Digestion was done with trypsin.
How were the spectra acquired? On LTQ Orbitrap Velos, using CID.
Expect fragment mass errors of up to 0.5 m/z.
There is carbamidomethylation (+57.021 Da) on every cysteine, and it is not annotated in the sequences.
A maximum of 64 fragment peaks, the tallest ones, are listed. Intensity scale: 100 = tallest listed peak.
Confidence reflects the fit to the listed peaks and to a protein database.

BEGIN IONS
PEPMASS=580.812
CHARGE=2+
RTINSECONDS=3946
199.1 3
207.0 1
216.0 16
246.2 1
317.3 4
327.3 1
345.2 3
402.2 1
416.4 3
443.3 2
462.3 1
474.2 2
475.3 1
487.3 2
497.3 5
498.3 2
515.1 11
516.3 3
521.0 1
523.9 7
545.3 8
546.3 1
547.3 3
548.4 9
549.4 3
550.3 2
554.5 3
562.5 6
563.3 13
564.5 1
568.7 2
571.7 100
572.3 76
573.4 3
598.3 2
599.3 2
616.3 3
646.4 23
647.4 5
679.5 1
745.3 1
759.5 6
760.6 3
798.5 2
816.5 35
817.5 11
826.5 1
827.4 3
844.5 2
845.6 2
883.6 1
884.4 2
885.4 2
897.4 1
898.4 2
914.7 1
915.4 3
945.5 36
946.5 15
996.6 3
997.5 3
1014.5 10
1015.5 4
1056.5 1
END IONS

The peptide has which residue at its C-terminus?
Lysine, written K.

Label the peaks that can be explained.
246.2 -> y2, 317.3 -> y3, 416.4 -> y4, 545.3 -> y5, 646.4 -> y6, 759.5 -> y7, 816.5 -> y8, 945.5 -> y9, 523.9 -> y10^2, 216.0 -> b2, 345.2 -> b3, 616.3 -> b6, 844.5 -> b8, 915.4 -> b9, 1014.5 -> b10, 199.1 -> b2-NH3, 497.3 -> b5-H2O, 598.3 -> b6-H2O, 827.4 -> b8-NH3, 898.4 -> b9-NH3, 996.6 -> b10-H2O, 997.5 -> b10-NH3, 515.1 -> b5 or y10-H2O^2, 571.7 -> prec-H2O^2, 546.3 -> y5+i, 647.4 -> y6+i, 760.6 -> y7+i, 817.5 -> y8+i, 946.5 -> y9+i, 1015.5 -> b10+i

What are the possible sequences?
1. NTEGLTEVAVK: 99%

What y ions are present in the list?
y2, y3, y4, y5, y6, y7, y8, y9 and y10.

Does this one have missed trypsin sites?
No.

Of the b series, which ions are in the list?
b2, b3, b6, b8, b9 and b10.